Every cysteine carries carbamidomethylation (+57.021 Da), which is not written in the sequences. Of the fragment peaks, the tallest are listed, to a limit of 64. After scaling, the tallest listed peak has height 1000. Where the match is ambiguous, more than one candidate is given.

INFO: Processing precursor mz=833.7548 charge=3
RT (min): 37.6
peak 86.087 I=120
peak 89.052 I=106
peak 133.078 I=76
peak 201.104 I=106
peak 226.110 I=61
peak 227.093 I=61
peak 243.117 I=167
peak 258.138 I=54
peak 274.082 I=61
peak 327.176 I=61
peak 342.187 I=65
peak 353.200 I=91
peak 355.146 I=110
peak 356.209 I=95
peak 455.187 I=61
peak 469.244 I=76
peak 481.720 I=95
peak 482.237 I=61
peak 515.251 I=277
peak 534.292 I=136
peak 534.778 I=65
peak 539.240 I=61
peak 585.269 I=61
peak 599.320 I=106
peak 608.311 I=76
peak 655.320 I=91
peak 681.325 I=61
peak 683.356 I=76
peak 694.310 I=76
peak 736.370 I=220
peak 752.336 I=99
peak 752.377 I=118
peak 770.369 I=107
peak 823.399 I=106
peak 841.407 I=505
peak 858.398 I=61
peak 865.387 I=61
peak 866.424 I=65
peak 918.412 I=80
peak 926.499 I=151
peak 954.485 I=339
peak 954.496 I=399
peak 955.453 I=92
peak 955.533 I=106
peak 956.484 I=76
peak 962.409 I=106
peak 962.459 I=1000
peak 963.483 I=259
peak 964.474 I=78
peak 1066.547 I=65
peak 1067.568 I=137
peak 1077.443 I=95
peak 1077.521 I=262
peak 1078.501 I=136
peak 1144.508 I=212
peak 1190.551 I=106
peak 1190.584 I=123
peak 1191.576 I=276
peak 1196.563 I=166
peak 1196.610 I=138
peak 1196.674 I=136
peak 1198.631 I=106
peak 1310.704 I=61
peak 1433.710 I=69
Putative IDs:
1) SVRGDPASALLEILDPEQNTAFR (secure, 99%)
Chemical formula: C108H175N31O37 | Share of listed intensity explained: 42% | Protein: Lon protease (lon, P55995) | Location: 442-464 | Taxon: Helicobacter pylori | Precursor neutral mass: 2498.243 Da | Residues whose order the peaks leave open: S1-D5, P6-A7, P16-E17, N19-R23
Interpreted peaks:
peak 86.087 I=120 unknown
peak 89.052 I=106 unknown
peak 133.078 I=76 unknown
peak 201.104 I=106 unknown
peak 226.110 I=61 unknown
peak 227.093 I=61 unknown
peak 243.117 I=167 unknown
peak 258.138 I=54 unknown
peak 274.082 I=61 unknown
peak 327.176 I=61 unknown
peak 342.187 I=65 unknown
peak 353.200 I=91 unknown
peak 355.146 I=110 unknown
peak 356.209 I=95 unknown
peak 455.187 I=61 unknown
peak 469.244 I=76 b10-NH3^2
peak 481.720 I=95 unknown
peak 482.237 I=61 unknown
peak 515.251 I=277 b5
peak 534.292 I=136 b11^2
peak 534.778 I=65 unknown
peak 539.240 I=61 y9^2
peak 585.269 I=61 unknown
peak 599.320 I=106 unknown
peak 608.311 I=76 y5
peak 655.320 I=91 unknown
peak 681.325 I=61 unknown
peak 683.356 I=76 b7
peak 694.310 I=76 unknown
peak 736.370 I=220 y6
peak 752.336 I=99 unknown
peak 752.377 I=118 b8-H2O
peak 770.369 I=107 b8
peak 823.399 I=106 b9-H2O
peak 841.407 I=505 b9
peak 858.398 I=61 unknown
peak 865.387 I=61 unknown
peak 866.424 I=65 unknown
peak 918.412 I=80 unknown
peak 926.499 I=151 a10
peak 954.485 I=339 unknown
peak 954.496 I=399 b10
peak 955.453 I=92 unknown
peak 955.533 I=106 unknown
peak 956.484 I=76 unknown
peak 962.409 I=106 unknown
peak 962.459 I=1000 y8
peak 963.483 I=259 unknown
peak 964.474 I=78 unknown
peak 1066.547 I=65 unknown
peak 1067.568 I=137 b11
peak 1077.443 I=95 unknown
peak 1077.521 I=262 unknown
peak 1078.501 I=136 unknown
peak 1144.508 I=212 unknown
peak 1190.551 I=106 unknown
peak 1190.584 I=123 y10
peak 1191.576 I=276 unknown
peak 1196.563 I=166 unknown
peak 1196.610 I=138 b12
peak 1196.674 I=136 unknown
peak 1198.631 I=106 unknown
peak 1310.704 I=61 unknown
peak 1433.710 I=69 unknown

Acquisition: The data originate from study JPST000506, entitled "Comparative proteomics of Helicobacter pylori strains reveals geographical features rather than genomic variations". Sample conditions: organism: Helicobacter pylori. Proteins were cut into peptides with trypsin.